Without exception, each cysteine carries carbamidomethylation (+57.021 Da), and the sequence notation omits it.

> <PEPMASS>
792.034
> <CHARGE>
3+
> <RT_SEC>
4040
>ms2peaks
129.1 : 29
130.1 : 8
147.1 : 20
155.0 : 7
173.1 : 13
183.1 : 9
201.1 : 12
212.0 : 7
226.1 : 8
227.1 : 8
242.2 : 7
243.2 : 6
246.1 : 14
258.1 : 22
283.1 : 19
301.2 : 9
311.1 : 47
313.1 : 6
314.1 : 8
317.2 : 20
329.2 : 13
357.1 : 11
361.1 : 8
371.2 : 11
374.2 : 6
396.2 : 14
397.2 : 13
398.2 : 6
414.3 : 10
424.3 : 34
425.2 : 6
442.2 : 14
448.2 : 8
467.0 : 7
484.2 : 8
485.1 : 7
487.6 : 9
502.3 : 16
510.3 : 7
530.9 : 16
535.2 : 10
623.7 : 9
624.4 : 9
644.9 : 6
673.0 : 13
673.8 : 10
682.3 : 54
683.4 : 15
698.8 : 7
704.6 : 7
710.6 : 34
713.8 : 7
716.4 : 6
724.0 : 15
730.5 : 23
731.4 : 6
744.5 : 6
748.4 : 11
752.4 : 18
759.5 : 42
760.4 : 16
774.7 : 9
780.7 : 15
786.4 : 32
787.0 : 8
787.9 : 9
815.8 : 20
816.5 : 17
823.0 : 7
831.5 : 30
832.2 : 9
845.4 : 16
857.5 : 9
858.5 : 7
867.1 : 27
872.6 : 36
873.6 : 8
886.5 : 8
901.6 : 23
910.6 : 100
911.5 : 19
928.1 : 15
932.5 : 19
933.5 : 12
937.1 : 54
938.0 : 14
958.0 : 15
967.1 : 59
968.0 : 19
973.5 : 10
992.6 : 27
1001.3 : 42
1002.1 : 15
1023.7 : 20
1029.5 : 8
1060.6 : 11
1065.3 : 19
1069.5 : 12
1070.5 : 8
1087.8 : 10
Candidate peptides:
1. EAGALLSASDDFQHSYPHSWR, 0.99
Modified residues: none
Calculated mass: 2373.0774 Da
Share of listed intensity explained: 40%
Protein match: Isoleucine--tRNA ligase (ileS, A0A147HRU5)
Neutral mass: 2373.080 Da
Residues whose order the peaks leave open: E1-A2, F12-Q13, P17-H18, W20-R21
Fragment annotation:
  910.6 y15++
  967.1 y16++
  682.3 y5
  311.1 b4-H2O
  424.3 b5-H2O
  786.4 precursor-H2O+++
  831.5 y13++
  867.1 y14++
  730.5 y11++
  258.1 b3
  1023.7 y17++
  932.5 y7
  845.4 y6
  683.4 y5 isotope
  442.2 b5
  329.2 b4
  673.0 y10++
  173.1 a2
  201.1 b2
  1069.5 y8
  933.5 y7 isotope
  1087.8 y19++
  624.4 b7-H2O
  787.9 y12++
  183.1 b2-H2O
  448.2 y3
  1070.5 y8 isotope
  361.1 y2
  425.2 b5-H2O isotope

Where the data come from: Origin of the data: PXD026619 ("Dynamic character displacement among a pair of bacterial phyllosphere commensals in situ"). Organisms in this study: Rhizobium sp. Leaf68 and Sphingomonas sp. Leaf257. The sample was digested using trypsin. The peptide ions were fragmented by HCD; the mass spectrometer was Orbitrap Fusion. Fragment masses are of low resolution, good to about 0.5 m/z.